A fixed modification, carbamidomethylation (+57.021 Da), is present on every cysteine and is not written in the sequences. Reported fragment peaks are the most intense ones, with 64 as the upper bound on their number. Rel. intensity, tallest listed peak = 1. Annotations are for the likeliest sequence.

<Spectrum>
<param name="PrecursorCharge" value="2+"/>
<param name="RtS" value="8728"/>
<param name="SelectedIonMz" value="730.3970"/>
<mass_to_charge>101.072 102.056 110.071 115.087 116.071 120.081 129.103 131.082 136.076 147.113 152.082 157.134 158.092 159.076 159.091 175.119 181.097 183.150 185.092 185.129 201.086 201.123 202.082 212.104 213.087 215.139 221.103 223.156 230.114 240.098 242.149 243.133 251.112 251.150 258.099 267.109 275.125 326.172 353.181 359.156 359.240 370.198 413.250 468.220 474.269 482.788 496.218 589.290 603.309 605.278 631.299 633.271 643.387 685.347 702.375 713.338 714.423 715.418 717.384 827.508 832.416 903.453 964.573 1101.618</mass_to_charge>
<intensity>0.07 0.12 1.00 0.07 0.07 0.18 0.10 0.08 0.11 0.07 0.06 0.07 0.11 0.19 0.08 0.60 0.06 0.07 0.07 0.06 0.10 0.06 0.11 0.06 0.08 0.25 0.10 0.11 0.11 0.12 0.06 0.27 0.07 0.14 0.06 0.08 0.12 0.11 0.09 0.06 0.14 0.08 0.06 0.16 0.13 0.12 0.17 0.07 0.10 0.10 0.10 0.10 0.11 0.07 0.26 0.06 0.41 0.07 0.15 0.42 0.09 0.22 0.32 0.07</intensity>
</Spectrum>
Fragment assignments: y1 (175.119) | y7 (643.387) | y8 (714.423) | y9 (827.508) | y10 (964.573) | y10++ (482.788) | y11 (1101.618) | b2 (159.076) | b3 (230.114) | b4 (359.156) | b5 (496.218) | b6 (633.271) | y1-NH3 (158.092) | y10-NH3++ (474.269) | b3-H2O (212.104) | a2 (131.082) | a5 (468.220) | a6 (605.278) | int LA-CO (157.134) | int LA (185.129) | int AE (201.086) | int HL-CO (223.156) | int LAG (242.149) | int HL (251.150) | int EH (267.109) | int HH (275.125) | Imm-E (102.056) | Imm-H (110.071)
Possible sequences:
- SAAEHHLAGAGALVR: 99%
Mods: none
Chemical formula: C62H102N22O19
Calculated mass: 1458.7692 Da
Error: +7.0 ppm
Explained intensity: 58%
Species: Chlamydomonas reinhardtii
Neutral mass: 1458.779 Da
Termini: one end was not made by the enzyme
Order taken from the database: S1-A2, G9-V14

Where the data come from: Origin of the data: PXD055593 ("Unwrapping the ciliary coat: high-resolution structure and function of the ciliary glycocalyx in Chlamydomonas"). The sample was prepared from Chlamydomonas reinhardtii. Sample details: strain: M32; genotype: wild type; material: isolated cilia. Digestion was done with trypsin. Acquisition details: instrument Q Exactive HF, fragmentation HCD.